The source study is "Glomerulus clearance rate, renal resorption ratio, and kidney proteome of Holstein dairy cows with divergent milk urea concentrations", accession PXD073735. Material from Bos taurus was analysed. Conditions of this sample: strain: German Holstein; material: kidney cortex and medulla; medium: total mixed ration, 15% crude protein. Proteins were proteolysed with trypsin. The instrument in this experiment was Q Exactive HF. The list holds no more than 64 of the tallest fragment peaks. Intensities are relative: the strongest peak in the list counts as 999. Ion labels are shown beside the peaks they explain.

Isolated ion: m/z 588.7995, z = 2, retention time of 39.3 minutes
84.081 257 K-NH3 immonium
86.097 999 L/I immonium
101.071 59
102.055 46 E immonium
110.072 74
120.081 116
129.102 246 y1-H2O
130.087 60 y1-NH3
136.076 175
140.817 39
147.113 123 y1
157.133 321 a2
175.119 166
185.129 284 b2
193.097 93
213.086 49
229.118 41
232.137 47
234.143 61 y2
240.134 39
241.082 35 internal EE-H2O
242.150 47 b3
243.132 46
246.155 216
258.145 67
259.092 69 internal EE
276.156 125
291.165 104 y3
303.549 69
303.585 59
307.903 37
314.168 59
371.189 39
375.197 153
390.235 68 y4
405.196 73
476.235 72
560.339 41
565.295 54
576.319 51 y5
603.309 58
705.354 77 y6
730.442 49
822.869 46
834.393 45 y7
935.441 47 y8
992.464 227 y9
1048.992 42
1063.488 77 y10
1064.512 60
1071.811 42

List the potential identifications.
LAGTEEWVGSK (firm, 99%)